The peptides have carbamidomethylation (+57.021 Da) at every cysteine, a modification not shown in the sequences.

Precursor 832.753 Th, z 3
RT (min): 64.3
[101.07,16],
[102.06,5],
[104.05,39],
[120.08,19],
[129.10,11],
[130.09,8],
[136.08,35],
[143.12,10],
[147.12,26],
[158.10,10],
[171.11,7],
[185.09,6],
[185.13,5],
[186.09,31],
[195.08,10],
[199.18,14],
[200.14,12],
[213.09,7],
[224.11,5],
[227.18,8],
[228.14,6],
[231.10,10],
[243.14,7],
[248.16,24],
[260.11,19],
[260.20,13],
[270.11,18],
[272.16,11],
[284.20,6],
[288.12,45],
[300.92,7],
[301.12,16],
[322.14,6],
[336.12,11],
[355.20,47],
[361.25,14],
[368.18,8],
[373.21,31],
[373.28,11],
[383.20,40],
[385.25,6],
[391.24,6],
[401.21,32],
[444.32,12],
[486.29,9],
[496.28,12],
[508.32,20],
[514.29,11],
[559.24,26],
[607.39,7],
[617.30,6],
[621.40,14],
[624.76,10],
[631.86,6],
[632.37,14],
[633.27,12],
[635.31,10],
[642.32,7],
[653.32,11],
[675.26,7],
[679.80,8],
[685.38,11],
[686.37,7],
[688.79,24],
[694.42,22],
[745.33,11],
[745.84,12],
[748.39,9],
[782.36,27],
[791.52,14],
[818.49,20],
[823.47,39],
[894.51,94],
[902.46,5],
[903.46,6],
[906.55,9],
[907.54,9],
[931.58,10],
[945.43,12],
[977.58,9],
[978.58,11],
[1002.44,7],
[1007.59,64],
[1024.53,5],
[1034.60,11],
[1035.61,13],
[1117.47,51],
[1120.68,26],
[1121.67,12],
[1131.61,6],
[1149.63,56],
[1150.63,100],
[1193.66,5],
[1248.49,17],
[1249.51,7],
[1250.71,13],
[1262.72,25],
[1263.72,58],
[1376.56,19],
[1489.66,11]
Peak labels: Q immonium (101.07) | E immonium (102.06) | M immonium (104.05) | y1-H2O (129.10) | y1-NH3 (130.09) | Y immonium (136.08) | y1 (147.12) | y2 (260.20) | internal AES-H2O (270.11) | internal AES (288.12) | internal SYA (322.14) | internal YGD (336.12) | b3 (368.18) | y3 (373.28) | internal IAES (401.21) | y4 (444.32) | b10++ (559.24) | y5 (607.39) | b11++ (624.76) | b6 (653.32) | b12++ (688.79) | y6 (694.42) | b13++ (745.33) | b13++ iso1 (745.84) | b7 (782.36) | y7 (823.47) | y8 (894.51) | b8 (945.43) | b9 (1002.44) | y9 (1007.59) | b10 (1117.47) | y10 (1120.68) | b13 (1489.66)
Match: MVHN(+0.98)GIEYGDMQLIAESYALLK (very likely, 95%)
Modifications: deamidation on N4; Molecular formula: C111H174N26O35S2; Monoisotopic mass: 2495.2076 Da; Cleavages seen: 17 of 21; Residues whose order the peaks leave open: M1-H3, N4-I6

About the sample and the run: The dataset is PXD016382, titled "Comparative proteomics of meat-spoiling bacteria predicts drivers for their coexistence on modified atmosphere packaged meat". Cells lysed in 8 M urea by bead beating, reduced (DTT), alkylated (chloroacetamide), trypsin digested, desalted; nanoLC C18 50 min gradient on Q Exactive HF-X, DDA, HCD, positive mode, label-free quantification. Conditions of this sample: material: bacterial cells; medium: meat simulation medium; time: exponential growth phase. Protease: trypsin. The spectra come from Q Exactive HF-X, and fragmentation was by HCD.